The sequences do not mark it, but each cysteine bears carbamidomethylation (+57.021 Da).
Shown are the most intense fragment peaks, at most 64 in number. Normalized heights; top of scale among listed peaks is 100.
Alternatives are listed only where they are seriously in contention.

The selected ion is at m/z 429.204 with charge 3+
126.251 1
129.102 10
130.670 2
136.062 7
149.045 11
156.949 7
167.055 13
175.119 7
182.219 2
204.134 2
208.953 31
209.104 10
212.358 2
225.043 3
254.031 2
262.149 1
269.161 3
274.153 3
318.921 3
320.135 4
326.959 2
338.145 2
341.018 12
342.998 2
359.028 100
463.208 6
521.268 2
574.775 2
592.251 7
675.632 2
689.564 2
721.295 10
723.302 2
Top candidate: HAEKVEECQR (prob. 99%)
PTMs: only the fixed ones; Elemental formula: C51H84N18O19S; Monoisotopic mass: 1284.5881 Da; Share of listed intensity explained: 19%; Species: Bos taurus; Observed mass: 1284.590 Da
Ions assigned:
126.251 1 unassigned
129.102 10 unassigned
130.670 2 unassigned
136.062 7 unassigned
149.045 11 unassigned
156.949 7 unassigned
167.055 13 unassigned
175.119 7 y1
182.219 2 unassigned
204.134 2 unassigned
208.953 31 unassigned
209.104 10 b2
212.358 2 unassigned
225.043 3 unassigned
254.031 2 unassigned
262.149 1 unassigned
269.161 3 unassigned
274.153 3 b5-H2O 2+
318.921 3 unassigned
320.135 4 b3-H2O
326.959 2 unassigned
338.145 2 b3
341.018 12 unassigned
342.998 2 unassigned
359.028 100 unassigned
463.208 6 y3
521.268 2 unassigned
574.775 2 y9 2+
592.251 7 y4
675.632 2 unassigned
689.564 2 unassigned
721.295 10 y5
723.302 2 unassigned

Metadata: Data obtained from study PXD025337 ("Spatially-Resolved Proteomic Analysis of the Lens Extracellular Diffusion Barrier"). Biological source: Bos taurus. Sample conditions: material: lens cortex (laser capture microdissected). The proteins were cleaved with trypsin. Instrument used: Q Exactive Plus. Fragmentation used: HCD.